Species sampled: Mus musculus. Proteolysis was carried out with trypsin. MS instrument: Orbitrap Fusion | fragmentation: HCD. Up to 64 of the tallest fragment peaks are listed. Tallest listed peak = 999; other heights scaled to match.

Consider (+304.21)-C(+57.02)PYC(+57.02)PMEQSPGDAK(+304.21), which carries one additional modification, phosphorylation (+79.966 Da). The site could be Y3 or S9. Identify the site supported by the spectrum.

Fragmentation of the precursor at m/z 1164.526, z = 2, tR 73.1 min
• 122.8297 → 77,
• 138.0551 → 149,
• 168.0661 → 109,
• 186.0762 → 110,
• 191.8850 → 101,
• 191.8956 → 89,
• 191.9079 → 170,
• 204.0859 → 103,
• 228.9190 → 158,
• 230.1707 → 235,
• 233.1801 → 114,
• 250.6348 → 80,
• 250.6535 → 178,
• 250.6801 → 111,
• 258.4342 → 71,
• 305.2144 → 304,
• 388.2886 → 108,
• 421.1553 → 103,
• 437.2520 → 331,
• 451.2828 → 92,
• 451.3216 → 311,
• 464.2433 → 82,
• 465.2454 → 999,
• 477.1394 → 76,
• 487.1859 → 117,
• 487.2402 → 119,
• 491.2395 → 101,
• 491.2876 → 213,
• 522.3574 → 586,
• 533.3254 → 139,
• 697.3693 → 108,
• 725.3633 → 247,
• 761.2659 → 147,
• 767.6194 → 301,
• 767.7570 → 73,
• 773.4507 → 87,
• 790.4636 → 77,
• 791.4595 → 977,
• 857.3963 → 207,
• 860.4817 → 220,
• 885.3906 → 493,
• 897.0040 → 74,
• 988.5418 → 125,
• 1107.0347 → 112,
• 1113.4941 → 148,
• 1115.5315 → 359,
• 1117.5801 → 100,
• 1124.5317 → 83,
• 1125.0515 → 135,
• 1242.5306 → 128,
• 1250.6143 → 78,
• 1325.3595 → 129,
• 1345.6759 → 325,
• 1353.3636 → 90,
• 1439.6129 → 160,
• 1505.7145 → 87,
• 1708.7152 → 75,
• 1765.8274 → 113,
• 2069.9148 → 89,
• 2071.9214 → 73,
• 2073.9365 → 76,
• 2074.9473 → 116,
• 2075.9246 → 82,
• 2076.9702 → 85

Judged by b3 at 725.3633, b4 at 885.3906 and b6 at 1113.4941, the fit is to S9 and not to Y3. (+304.21)-C(+57.02)PYC(+57.02)PMEQS(+79.97)PGDAK(+304.21), modified at S9.

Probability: 0.99
Annotation: 305.2144 -> whole tag; 421.1553 -> internal PYC(+57.02); 437.2520 -> a1; 451.3216 -> y1; 465.2454 -> b1; 522.3574 -> y2; 697.3693 -> a3; 725.3633 -> b3; 773.4507 -> y5-H2O; 791.4595 -> y5; 857.3963 -> a4; 860.4817 -> y6-H3PO4; 885.3906 -> b4; 988.5418 -> y7-H3PO4; 1113.4941 -> b6; 1115.5315 -> prec-H3PO4++; 1117.5801 -> y8-H3PO4; 1242.5306 -> b7; 1345.6759 -> y10-H3PO4; 1439.6129 -> b9-H3PO4; 1505.7145 -> y11-H3PO4; 1708.7152 -> b12-H3PO4; 1765.8274 -> y13-H3PO4